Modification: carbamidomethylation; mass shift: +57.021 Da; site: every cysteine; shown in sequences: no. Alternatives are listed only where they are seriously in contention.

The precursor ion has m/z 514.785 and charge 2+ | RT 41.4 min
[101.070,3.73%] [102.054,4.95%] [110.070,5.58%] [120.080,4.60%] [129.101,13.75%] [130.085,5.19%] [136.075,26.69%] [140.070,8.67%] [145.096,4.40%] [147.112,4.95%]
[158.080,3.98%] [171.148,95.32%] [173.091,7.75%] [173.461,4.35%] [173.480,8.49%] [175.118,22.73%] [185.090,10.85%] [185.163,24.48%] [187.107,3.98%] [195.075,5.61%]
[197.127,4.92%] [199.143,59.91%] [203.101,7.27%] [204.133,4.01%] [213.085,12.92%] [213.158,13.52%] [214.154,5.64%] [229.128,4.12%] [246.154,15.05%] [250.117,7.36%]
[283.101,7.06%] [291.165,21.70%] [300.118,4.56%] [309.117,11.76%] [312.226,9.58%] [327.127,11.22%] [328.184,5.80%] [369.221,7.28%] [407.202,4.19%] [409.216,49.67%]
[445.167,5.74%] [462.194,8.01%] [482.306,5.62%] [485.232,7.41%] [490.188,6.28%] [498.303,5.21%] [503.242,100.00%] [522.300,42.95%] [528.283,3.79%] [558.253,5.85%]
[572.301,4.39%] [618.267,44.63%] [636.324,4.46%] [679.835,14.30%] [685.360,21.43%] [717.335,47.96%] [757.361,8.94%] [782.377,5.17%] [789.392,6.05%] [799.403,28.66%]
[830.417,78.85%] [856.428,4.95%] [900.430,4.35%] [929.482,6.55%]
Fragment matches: 147.112 -> y(1), 204.133 -> y(2), 291.165 -> y(3), 503.242 -> y(5), 618.267 -> y(6), 717.335 -> y(7), 830.417 -> y(8), 929.482 -> y(9), 199.143 -> b(2), 312.226 -> b(3), 129.101 -> y(1)-18, 130.085 -> y(1)-17, 187.107 -> y(2)-17, 485.232 -> y(5)-18, 407.202 -> y(8)-17(2+), 171.148 -> a(2), 185.090 -> internal DP-28, 185.163 -> internal VI-28, 213.085 -> internal DP, 213.158 -> internal VI, 300.118 -> internal PDS, 328.184 -> internal IVD
Best candidate: VVIVDPDSGK
Reliability: almost certain, 99%
Elemental formula: C45H77N11O16
Monoisotopic mass: 1027.5550 Da
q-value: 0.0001
Measured neutral mass: 1027.555 Da
Residues the ladder does not order: P6-D7

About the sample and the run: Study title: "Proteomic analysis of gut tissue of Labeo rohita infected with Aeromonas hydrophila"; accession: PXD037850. Species sampled: Labeo rohita. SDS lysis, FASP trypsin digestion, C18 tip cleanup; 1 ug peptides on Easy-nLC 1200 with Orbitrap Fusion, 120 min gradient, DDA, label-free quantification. The sample: material: intestine tissue; treatment: vehicle (PBS injection); time: 48 hours post infection. Digestion was done with trypsin. Precursors were fragmented using HCD; instrument: Orbitrap Fusion.